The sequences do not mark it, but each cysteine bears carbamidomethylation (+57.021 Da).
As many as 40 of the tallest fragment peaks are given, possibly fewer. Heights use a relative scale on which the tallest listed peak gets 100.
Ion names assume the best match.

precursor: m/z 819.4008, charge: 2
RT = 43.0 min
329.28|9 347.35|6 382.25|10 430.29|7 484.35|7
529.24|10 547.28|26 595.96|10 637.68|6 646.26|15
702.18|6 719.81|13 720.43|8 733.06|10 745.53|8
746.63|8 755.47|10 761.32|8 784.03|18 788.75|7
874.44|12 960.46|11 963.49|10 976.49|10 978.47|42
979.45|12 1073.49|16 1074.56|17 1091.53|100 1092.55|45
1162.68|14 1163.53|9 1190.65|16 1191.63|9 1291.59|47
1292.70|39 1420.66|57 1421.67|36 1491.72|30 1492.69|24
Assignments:
ion	m/z
y3-H2O or b4-H2O	329.28
b5-H2O	430.29
b6-H2O or y5-H2O	529.24
y5 or b6	547.28
y10++	595.96
y11++ or b12++	646.26
y12++	719.81
b14++ or y13-H2O++	746.63
y13++	755.47
y14++	784.03
y8-H2O	960.46
b9	976.49
y8	978.47
y8 13C	979.45
b10-H2O or y9-H2O	1073.49
b10-NH3	1074.56
y9	1091.53
y9 13C	1092.55
b11	1162.68
b11 13C	1163.53
y10	1190.65
y10 13C	1191.63
y11 or b12	1291.59
b13	1420.66
b13 13C	1421.67
b14	1491.72
Best match: AGAFTVICRDAEEAK
Certainty: 99%
Also possible: none close
Chemical formula: C69H112N20O24S
Calculated mass: 1636.7879 Da
Matched intensity: 79%
Bonds covered: 10 of 14
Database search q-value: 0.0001
Species: Gallus gallus

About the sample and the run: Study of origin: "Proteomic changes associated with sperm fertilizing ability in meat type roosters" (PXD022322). The sample analysed here came from Gallus gallus. Sample details: material: spermatozoa. Cleaved with trypsin. Instrument of acquisition: LTQ Orbitrap Velos. Fragment tolerance: 0.5 m/z.